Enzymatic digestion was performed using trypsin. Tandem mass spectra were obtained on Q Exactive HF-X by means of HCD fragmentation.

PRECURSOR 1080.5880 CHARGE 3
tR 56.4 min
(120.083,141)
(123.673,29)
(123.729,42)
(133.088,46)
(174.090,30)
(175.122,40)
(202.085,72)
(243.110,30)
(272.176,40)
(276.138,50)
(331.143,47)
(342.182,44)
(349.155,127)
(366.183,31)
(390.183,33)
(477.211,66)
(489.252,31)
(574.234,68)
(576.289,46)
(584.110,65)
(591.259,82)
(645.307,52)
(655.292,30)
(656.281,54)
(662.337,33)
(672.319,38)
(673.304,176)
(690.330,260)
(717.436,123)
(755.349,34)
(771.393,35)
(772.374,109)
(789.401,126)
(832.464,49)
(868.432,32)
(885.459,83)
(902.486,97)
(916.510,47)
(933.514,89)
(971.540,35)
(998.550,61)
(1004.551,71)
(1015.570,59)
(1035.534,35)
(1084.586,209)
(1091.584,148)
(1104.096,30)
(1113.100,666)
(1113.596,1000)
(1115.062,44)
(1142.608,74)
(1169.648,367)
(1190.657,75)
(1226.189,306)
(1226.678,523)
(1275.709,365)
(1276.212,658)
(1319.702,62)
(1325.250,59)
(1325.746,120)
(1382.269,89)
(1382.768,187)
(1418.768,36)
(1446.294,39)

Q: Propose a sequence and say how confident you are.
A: NSFQNVVILGPERPAAQVEVSATDATSLGLR, 99%

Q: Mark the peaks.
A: 120.08 is immonium F, 174.09 is a2, 175.12 is y1, 202.09 is b2, 243.11 is internal QN, 276.14 is internal FQ, 331.14 is b3-H2O, 342.18 is internal QNV, 349.16 is b3, 390.18 is internal FQN, 477.21 is b4, 489.25 is internal FQNV, 574.23 is b5-NH3, 591.26 is b5, 662.34 is a6, 672.32 is b6-H2O, 673.30 is b6-NH3, 690.33 is b6, 717.44 is y7, 771.39 is b7-H2O, 772.37 is b7-NH3, 789.40 is b7, 832.46 is y8, 885.46 is b8-NH3, 902.49 is b8, 933.51 is y9, 971.54 is y19^2, 998.55 is b9-NH3, 1004.55 is y10, 1015.57 is b9, 1084.59 is y21^2, 1091.58 is y11, 1104.10 is y22-H2O^2, 1113.10 is y22^2, 1113.60 is y22^2 isotope, 1169.65 is b11, 1190.66 is y12, 1226.19 is y24^2, 1275.71 is y25^2, 1276.21 is y25^2 isotope, 1319.70 is y13, 1325.25 is y26^2, 1325.75 is y26^2 isotope, 1382.27 is y27^2, 1382.77 is y27^2 isotope, 1418.77 is y14, 1446.29 is y28^2

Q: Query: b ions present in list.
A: b2, b3, b4, b5, b6, b7, b8, b9 and b11.